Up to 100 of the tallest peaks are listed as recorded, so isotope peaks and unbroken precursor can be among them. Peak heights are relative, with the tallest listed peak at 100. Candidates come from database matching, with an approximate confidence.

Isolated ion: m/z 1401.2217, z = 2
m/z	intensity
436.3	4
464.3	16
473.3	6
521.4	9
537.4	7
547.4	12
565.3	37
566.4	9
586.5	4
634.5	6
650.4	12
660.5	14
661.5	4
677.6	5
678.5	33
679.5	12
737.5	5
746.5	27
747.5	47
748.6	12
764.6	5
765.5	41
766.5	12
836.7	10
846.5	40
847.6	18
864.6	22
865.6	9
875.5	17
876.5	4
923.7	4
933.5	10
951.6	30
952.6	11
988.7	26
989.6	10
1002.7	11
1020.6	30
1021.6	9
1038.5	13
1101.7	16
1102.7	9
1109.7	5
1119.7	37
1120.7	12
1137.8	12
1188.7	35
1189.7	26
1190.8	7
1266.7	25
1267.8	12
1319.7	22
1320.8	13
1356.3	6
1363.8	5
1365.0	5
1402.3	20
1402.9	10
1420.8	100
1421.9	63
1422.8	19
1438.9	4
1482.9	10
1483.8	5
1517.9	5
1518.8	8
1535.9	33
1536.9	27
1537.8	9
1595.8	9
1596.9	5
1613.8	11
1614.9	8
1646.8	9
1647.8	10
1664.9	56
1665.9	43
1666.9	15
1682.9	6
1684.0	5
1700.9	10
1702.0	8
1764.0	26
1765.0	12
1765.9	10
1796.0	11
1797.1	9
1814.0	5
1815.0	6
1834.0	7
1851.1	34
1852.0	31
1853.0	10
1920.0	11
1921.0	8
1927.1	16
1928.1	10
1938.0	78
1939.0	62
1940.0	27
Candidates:
1. (tmt)-AYTISVSSVEDTMSLLEC(cam)LGQIR: very strong
Modified residues: a TMT 6/10/11-plex tag on the N-terminus and carbamidomethylation on C18
Formula: C117[13C]4H202N29[15N]O41S2
Monoisotopic mass: 2800.4190 Da
Matched intensity: 85%
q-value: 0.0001
Measured neutral mass: 2800.429 Da
Residues whose order the peaks leave open: A1-Y2, G20-R23
Annotation: y12 at 1420.8; y17 at 1938.0; y12 iso1 at 1421.9; y17 iso1 at 1939.0; y14 at 1664.9; b5-H2O at 747.5; y14 iso1 at 1665.9; b5 at 765.5; b6-H2O at 846.5; b3 at 565.3; y10 at 1188.7; y16 at 1851.1; b4 at 678.5; y13 at 1535.9; y16 iso1 at 1852.0; b7 at 951.6; b8-H2O at 1020.6; y6 at 746.5; y13 iso1 at 1536.9; y8 at 988.7; y15 at 1764.0; y10 iso1 at 1189.7; b10 at 1266.7; y11 at 1319.7; b6 at 864.6; b6-H2O iso1 at 847.6; y7 at 875.5; y9 at 1101.7; b2 at 464.3; b16 at 1927.1; b4-H2O at 660.5; b8 at 1038.5; y11 iso1 at 1320.8; y15 iso1 at 1765.0; b3-H2O at 547.4; b5 iso1 at 766.5; b4 iso1 at 679.5; b9 at 1137.8; b10 iso1 at 1267.8; b5-H2O iso1 at 748.6; b7 iso1 at 952.6; b13 at 1613.8; y17-H2O at 1920.0; b15-H2O at 1796.0; b16 iso1 at 1928.1; y14-NH3 at 1647.8; a6 at 836.7; b12 at 1482.9; y8 iso1 at 989.6; b14 at 1700.9; b3 iso1 at 566.4; b15-H2O iso1 at 1797.1; b8-H2O iso1 at 1021.6; b6 iso1 at 865.6; y9 iso1 at 1102.7; b13-H2O at 1595.8; y14-H2O at 1646.8; b13 iso1 at 1614.9; y13-NH3 at 1518.8; b14 iso1 at 1702.0; a3 at 537.4; y16-NH3 at 1834.0; b14-H2O at 1682.9; b15 iso1 at 1815.0; y4 at 473.3; a5 at 737.5; b15 at 1814.0; y13-H2O at 1517.9; b11-H2O at 1363.8; b11-H2O iso1 at 1365.0; a9 at 1109.7; b14-H2O iso1 at 1684.0; b12 iso1 at 1483.8; y5 at 586.5; a2 at 436.3; y7 iso1 at 876.5; b4-H2O iso1 at 661.5; a7 at 923.7

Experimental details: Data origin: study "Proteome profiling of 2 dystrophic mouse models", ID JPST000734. organism=Mus musculus. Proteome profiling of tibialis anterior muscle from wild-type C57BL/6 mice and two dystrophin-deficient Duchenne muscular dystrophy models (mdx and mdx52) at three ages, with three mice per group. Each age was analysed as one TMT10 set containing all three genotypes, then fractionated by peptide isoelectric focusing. Sample conditions: strain: C57BL/6 background; material: tibialis anterior muscle; health: mixed: healthy and Duchenne muscular dystrophy models; time: 80 weeks of age; multiplexed genotypes: wild type, mdx, mdx52 (3 mice each). The proteins were cleaved with trypsin. Mass spectrometer: Q Exactive. Fragmentation method: CID. Fragments were measured at unit resolution, so match them within 0.5 m/z.